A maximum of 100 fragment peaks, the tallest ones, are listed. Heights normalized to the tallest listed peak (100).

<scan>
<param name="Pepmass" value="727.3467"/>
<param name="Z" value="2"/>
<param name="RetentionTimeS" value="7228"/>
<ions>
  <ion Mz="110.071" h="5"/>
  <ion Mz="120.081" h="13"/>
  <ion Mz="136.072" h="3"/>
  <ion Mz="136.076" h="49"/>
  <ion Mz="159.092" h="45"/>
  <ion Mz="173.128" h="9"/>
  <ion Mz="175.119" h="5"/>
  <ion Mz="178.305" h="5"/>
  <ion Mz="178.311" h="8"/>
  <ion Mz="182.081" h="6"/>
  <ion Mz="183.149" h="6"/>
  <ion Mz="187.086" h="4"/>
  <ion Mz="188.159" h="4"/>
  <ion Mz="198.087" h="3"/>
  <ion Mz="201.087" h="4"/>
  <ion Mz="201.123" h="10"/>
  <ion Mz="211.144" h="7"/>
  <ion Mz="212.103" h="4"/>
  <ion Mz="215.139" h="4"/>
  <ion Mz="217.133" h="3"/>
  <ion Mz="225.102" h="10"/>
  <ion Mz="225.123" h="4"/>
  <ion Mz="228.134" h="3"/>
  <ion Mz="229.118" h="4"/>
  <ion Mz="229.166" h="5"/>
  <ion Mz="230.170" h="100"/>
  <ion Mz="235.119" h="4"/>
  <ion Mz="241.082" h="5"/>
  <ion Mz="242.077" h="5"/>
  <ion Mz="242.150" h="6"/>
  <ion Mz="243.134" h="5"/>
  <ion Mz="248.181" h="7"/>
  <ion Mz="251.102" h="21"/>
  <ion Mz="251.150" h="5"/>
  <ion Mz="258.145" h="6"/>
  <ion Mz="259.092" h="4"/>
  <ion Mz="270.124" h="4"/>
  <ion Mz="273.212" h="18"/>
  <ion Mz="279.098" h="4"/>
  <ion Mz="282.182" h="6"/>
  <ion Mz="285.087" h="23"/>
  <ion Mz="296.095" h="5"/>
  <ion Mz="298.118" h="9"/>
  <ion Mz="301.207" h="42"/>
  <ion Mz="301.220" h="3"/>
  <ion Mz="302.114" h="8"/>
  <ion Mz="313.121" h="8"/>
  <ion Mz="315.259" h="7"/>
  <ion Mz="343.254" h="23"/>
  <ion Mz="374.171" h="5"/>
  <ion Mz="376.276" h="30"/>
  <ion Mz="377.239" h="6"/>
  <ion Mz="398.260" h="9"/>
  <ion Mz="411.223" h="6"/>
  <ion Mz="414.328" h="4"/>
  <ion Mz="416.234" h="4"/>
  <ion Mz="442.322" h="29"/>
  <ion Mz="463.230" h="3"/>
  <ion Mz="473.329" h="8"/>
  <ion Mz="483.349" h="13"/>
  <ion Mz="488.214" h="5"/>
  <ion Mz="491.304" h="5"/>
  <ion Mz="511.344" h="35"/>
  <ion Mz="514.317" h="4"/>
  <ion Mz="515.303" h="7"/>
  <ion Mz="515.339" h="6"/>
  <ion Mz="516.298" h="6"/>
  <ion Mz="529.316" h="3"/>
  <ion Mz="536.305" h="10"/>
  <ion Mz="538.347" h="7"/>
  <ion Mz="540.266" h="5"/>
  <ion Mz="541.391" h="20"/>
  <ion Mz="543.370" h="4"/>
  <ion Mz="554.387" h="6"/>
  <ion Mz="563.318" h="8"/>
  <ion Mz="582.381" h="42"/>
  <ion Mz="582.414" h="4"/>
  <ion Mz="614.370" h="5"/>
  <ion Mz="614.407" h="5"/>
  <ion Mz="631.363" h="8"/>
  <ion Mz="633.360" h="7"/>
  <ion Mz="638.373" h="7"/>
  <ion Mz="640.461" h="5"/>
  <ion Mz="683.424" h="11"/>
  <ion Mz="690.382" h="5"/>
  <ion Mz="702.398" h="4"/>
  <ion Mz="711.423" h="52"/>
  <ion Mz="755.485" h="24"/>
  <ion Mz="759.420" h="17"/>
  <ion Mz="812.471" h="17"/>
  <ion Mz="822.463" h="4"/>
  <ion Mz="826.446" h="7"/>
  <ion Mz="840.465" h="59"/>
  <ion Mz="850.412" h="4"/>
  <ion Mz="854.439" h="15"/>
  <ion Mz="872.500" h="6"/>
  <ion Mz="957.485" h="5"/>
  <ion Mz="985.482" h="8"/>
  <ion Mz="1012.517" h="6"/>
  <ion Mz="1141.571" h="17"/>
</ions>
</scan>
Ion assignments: 313.121 y(2), 301.207 b(1), 398.260 b(2), 511.344 b(3), 582.381 b(4), 711.423 b(5), 840.465 b(6), 1141.571 b(8), 822.463 b(6)-H2O, 273.212 a(1), 483.349 a(3), 554.387 a(4), 683.424 a(5), 812.471 a(6), 282.182 PLA internal, 411.223 PLAE internal, 540.266 PLAEE internal, 136.076 Imm-Y, 159.092 Imm-W, 230.170 whole tag
Shortlist:
1) (+229.16)-APLAEEWDYM (prob. 99%)
Modifications: a TMT 6/10/11-plex tag on the N-terminus | Monoisotopic mass: 1452.6798 Da | Mass error: -0.7 ppm | Share of listed intensity explained: 48% | Bond coverage: 7 of 9 | From protein: Amine oxidase [flavin-containing] B (Maob, Q8BW75) | Protein's organism: Mus musculus | Cleavage: one end was not made by the enzyme | Order not shown by the fragments: W7-D8, Y9-M10

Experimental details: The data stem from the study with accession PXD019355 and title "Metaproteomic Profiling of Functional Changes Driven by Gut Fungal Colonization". Material from Mus musculus was analysed. The sample: material: jejunal tissue. Digestion enzyme: trypsin. Tandem mass spectra were obtained on Orbitrap Fusion Lumos by means of HCD fragmentation.